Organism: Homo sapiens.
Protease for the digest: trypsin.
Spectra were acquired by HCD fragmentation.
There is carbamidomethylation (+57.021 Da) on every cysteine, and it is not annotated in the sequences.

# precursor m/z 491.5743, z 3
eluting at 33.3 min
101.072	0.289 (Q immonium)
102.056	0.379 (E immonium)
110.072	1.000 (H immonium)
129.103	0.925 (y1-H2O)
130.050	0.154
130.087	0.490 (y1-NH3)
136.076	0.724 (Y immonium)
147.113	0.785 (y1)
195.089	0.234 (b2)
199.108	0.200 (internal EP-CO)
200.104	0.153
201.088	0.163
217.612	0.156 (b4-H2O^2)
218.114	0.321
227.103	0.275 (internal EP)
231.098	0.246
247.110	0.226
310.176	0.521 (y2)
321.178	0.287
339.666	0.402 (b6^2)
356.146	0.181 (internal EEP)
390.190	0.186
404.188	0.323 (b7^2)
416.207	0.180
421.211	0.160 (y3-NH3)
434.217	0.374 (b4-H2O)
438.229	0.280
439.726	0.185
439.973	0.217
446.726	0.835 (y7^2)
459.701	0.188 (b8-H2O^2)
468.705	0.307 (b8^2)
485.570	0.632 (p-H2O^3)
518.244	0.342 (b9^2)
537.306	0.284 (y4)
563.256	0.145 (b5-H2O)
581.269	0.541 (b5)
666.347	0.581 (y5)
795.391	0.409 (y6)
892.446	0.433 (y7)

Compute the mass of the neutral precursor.
Neutral mass: 1471.701 Da; formula: (m/z − 1.00728) × 3.

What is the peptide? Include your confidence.
HGKEEPEEVQYK, probability 99%

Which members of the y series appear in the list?
y1, y2, y4, y5, y6 and y7.